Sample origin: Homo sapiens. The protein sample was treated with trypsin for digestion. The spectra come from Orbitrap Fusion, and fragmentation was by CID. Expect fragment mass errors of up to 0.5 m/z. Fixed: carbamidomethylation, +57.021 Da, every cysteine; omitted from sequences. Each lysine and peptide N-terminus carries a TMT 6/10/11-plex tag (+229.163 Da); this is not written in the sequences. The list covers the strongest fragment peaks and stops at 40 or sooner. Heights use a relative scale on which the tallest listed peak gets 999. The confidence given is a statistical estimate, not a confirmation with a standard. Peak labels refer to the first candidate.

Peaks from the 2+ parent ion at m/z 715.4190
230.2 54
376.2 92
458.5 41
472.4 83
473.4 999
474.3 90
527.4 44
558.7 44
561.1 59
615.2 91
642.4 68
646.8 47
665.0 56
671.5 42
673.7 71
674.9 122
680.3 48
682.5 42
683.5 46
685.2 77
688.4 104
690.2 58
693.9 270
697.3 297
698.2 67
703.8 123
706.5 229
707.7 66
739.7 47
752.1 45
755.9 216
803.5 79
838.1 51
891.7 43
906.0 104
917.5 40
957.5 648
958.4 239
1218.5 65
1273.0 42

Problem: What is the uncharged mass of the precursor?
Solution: 1428.823 Da, the result of (m/z minus 1.00728) times 2.

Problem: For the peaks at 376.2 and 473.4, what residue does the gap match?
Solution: A difference of 97.2 is observed; it matches proline (P), residue mass 97.1.

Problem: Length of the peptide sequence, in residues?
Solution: 9 residues in total.

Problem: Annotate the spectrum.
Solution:
- y2, 473.4
- b7, 957.5
- parent-H2O++, 706.5
- y1, 376.2
- y2 isotope, 474.3
- b2, 472.4
- b4, 642.4

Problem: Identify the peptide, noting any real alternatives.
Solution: IEGIAEDPK
Reliability: 95%

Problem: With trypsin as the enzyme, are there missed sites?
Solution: Missed sites: 0.

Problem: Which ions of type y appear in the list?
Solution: y1 and y2.